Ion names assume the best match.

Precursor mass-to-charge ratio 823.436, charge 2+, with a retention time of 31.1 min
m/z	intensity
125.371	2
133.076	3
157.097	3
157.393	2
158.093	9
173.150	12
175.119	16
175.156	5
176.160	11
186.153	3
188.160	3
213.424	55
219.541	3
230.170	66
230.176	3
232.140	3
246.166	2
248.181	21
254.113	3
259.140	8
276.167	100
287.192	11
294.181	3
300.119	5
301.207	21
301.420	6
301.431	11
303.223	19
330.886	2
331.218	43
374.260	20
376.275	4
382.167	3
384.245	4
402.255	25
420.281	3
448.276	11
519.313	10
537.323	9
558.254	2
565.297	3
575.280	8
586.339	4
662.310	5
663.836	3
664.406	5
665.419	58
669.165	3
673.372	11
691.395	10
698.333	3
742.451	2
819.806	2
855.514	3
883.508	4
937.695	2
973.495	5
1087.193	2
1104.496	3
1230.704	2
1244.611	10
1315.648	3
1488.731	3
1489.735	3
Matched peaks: {"y1+": 175.119, "y2+": 276.167, "y5+": 575.280, "y6+": 662.310, "y9+": 973.495, "y12+": 1244.611, "y13+": 1315.648, "b1+": 331.218, "b2+": 402.255, "b4+": 586.339, "b5+": 673.372, "b7+": 883.508, "y1-NH3+": 158.093, "y2-NH3+": 259.140, "y5-NH3+": 558.254, "b2-H2O+": 384.245, "a1+": 303.223, "a2+": 374.260, "a7+": 855.514, "PSD internal": 300.119, "intact tag": 230.170}
Best hit: (+229.16)-TAPSSPLTSPSDTR (99%)
Elemental formula: C66[13C]4H117N18[15N]O26 | Monoisotopic mass: 1644.8522 Da | Bonds covered: 9 of 13

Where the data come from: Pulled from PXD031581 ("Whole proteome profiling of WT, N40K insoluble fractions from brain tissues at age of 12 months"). This one is from Mus musculus. Sample conditions: run type: fraction series; material: hippocampus; time: 12 months of age; extract: RIPA-insoluble fraction (8 M urea, 2% SDS); tmt mix: wild type and N40K transgenic; fraction: 34. Proteins were proteolysed with trypsin. Setup: Q Exactive HF, HCD.